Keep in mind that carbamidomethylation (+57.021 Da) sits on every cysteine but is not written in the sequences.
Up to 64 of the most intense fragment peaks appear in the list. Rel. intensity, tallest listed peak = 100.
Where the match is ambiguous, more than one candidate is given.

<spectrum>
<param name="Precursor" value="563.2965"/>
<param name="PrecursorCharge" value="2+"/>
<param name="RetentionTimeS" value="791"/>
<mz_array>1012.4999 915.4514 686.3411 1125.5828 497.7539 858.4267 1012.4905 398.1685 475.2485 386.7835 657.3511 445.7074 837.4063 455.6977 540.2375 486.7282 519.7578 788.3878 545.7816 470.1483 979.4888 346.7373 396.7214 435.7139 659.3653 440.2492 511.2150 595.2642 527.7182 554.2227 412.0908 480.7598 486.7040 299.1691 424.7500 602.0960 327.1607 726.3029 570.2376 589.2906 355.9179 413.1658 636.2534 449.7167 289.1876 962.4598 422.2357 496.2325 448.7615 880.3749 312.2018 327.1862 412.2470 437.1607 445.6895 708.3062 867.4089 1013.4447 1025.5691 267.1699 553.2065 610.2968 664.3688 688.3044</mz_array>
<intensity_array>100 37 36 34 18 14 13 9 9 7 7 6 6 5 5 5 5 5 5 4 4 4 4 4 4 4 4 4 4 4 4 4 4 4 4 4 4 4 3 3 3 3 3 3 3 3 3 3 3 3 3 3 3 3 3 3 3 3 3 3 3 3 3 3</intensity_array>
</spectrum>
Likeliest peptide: LPGATPNGEAAK
Reliability: 99%
Precursor mass error: -3.7 ppm | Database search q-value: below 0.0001 | Neutral mass: 1124.578 Da | Order not fixed by the main ion series: A4-T5, G8-E9
Ion assignments:
289.19 y3
475.25 y5
589.29 y6
686.34 y7
858.43 y9
915.45 y10
1012.50 y11
440.25 b5
837.41 b9
979.49 b11
449.72 y10-NH3 2+
497.75 y11-H2O 2+
422.24 b5-H2O
962.46 b11-NH3
1125.58 parent
540.24 int. PNGEAA

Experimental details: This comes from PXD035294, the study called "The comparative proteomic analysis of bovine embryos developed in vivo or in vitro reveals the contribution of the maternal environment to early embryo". The sample derives from Bos taurus. Recorded for this sample: material: pool of 4 embryos; time: blastocyst. Proteolysis: trypsin. Recorded on timsTOF.